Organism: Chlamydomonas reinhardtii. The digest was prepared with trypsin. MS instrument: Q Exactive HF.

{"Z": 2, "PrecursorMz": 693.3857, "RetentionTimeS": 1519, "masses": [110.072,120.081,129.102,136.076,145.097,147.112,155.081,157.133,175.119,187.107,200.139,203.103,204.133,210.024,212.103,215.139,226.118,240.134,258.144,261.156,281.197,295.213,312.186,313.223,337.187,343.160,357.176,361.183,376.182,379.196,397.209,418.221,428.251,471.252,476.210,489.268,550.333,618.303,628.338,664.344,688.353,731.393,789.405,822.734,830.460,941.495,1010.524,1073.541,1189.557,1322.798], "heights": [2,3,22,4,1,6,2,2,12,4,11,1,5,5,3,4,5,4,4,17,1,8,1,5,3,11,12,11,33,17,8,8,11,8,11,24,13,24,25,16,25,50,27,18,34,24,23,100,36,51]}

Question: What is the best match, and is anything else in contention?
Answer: AKLDQVIELN(+0.98)GGK [99%]

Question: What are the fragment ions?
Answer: 147.11 -> y(1); 204.13 -> y(2); 261.16 -> y(3); 376.18 -> y(4); 489.27 -> y(5); 618.30 -> y(6); 731.39 -> y(7); 830.46 -> y(8); 1073.54 -> y(10); 200.14 -> b(2); 313.22 -> b(3); 428.25 -> b(4); 129.10 -> y(1)-H2O; 187.11 -> y(2)-NH3; 941.50 -> y(9)-NH3; 471.25 -> y(9)-NH3^2+; 295.21 -> b(3)-H2O; 343.16 -> DQV internal; 357.18 -> LDQ internal